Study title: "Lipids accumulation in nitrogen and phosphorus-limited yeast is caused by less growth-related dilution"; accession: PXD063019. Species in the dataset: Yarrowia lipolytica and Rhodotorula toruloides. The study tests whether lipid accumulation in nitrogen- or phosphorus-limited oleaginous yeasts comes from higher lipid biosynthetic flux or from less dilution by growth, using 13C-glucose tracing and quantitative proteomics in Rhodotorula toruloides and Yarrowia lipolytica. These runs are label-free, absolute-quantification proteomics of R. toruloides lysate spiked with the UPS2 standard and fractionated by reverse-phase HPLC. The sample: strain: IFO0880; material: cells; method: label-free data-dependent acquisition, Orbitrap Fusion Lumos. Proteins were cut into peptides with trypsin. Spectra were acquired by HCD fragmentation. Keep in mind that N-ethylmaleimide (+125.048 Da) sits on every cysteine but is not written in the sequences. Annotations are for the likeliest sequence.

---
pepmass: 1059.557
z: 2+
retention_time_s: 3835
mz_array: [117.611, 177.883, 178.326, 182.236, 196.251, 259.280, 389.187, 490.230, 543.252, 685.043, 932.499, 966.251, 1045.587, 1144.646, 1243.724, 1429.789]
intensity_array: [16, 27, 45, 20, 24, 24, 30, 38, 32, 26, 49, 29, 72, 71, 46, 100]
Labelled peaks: 932.499 = y9, 1045.587 = y10 +I, 1144.646 = y11 +V, 1243.724 = y12 +V, 1429.789 = y14 +GE, 389.187 = b3 +M(ox)IQ, 490.230 = b4 +T, 543.252 = b5-H2O
Matches:
1) M(ox)IQTAQGEVVITNDGATILK: 90%
Modifications: oxidation on M1 | Calculated mass: 2117.1038 Da | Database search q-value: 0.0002 | Precursor neutral mass: 2117.099 Da | Residues the ladder does not order: M1-Q3, A5-Q6, G7-E8, T12-K20